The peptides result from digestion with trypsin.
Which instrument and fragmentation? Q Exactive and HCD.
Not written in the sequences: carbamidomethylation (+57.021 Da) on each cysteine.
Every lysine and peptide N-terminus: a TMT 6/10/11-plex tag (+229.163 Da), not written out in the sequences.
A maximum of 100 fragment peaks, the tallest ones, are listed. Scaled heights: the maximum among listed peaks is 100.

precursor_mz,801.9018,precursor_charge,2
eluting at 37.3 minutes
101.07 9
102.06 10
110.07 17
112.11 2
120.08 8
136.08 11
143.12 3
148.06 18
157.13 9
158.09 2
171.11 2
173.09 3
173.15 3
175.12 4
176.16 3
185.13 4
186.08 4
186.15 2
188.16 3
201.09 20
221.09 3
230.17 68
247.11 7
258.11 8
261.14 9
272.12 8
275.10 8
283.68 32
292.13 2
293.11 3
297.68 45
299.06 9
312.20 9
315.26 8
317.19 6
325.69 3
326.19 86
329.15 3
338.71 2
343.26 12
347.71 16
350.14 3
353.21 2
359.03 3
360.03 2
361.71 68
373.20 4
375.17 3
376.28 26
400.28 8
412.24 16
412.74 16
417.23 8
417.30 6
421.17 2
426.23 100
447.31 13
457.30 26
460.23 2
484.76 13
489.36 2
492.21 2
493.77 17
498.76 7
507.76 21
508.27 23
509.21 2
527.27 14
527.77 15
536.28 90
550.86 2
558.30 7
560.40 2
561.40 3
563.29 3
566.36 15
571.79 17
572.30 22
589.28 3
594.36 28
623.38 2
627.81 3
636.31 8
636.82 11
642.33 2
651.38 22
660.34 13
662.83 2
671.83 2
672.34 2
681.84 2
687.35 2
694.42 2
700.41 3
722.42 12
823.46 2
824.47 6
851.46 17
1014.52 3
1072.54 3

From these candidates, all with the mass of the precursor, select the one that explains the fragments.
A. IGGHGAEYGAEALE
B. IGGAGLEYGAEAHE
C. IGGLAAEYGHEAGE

Option A. Matched b and y ion counts: 17 for A, 4 for B and 4 for C.

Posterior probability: 99%
Identified fragments:
mz,ion
102.06,immonium E
110.07,immonium H
136.08,immonium Y
148.06,y1
230.17,tag ion
258.11,int GAE
261.14,y2
272.12,int AEA
292.13,int YGA
315.26,a1
329.15,int GAEA
343.26,b1
350.14,int EYG
400.28,b2
417.23,b7-H2O(2+)
421.17,int GAEY
426.23,b7(2+)
457.30,b3
498.76,b8-H2O(2+)
507.76,b8(2+)
508.27,b8(2+) isotope
527.27,b9-H2O(2+)
527.77,b9-H2O(2+) isotope
536.28,b9(2+)
566.36,a4
571.79,b10(2+)
572.30,b10(2+) isotope
589.28,y6
594.36,b4
623.38,a5
636.31,b11(2+)
636.82,b11(2+) isotope
651.38,b5
662.83,b12-H2O(2+)
671.83,b12(2+)
672.34,b12(2+) isotope
694.42,a6
722.42,b6
823.46,a7
851.46,b7
1014.52,b8